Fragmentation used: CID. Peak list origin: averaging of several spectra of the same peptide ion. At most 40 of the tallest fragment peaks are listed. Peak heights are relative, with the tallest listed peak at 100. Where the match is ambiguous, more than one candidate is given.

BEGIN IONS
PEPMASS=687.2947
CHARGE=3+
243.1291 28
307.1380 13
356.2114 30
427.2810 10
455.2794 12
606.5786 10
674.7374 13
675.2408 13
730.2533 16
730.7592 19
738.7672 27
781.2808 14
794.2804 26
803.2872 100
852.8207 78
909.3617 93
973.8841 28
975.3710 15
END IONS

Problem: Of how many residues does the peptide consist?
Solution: Number of residues: 17.

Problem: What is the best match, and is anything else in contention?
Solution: LELVEQDEEGHC[+57.0215]NAEC[+57.0215]K
Chance of being right: 99%

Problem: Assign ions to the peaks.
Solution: {"y2": 307.1380, "y6": 781.2808, "y8": 975.3710, "y11²⁺": 674.7374, "y12²⁺": 738.7672, "y13²⁺": 803.2872, "y14²⁺": 852.8207, "y15²⁺": 909.3617, "y15³⁺": 606.5786, "y16²⁺": 973.8841, "b2": 243.1291, "b3": 356.2114, "b4": 455.2794, "y12-NH3²⁺": 730.2533, "y13-H2O²⁺": 794.2804, "a4": 427.2810, "y11²⁺ 13C": 675.2408, "y12-NH3²⁺ 13C": 730.7592}